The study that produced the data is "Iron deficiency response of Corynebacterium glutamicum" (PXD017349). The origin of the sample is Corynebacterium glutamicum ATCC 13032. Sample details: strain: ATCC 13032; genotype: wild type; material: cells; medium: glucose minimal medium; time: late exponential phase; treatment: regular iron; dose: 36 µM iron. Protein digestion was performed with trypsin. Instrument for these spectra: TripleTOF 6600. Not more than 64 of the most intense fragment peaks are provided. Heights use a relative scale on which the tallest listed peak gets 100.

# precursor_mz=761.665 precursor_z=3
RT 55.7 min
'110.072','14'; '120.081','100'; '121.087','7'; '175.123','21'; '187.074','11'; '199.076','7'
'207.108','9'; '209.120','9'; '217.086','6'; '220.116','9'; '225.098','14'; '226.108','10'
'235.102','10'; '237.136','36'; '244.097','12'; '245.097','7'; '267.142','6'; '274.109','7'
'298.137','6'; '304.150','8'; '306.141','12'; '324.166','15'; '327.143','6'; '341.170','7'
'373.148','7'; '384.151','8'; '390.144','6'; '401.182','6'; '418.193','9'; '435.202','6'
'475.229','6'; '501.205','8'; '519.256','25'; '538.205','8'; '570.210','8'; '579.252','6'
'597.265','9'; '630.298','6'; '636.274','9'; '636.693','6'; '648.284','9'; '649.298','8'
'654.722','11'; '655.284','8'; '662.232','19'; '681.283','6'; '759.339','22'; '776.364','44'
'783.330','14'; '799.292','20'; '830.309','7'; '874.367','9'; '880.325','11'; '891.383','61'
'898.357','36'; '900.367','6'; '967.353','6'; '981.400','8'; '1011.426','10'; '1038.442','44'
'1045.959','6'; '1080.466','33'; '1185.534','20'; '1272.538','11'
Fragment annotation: y4 (519.256) | y5 (648.284) | y6 (776.364) | y7 (891.383) | y8 (1038.442) | y9 (1185.534) | y10 (1272.538) | b2 (237.136) | b3 (324.166) | b6 (597.265) | b8 (783.330) | b9 (898.357) | b10 (1011.426) | y3-17 (401.182) | y6-17 (759.339) | y7-17 (874.367) | b4-18 (435.202) | b6-18 (579.252) | b7-18 (636.274) | b11-18 (1080.466) | b18-18^2 (981.400) | int. EG (187.074) | int. HS (225.098) | imm H (110.072) | imm F (120.081)
Peptide matches:
- VHSEGSGEDLSFFDQETNER (confidence 0.99)
Modifications: none
Cleavages seen: 12 of 19
Protein match: Glycine--tRNA ligase (glyQS, Q8NNC6)
Measured neutral mass: 2281.973 Da
Order not shown by the fragments: V1-H2, E4-S6, G7-E8, T17-R20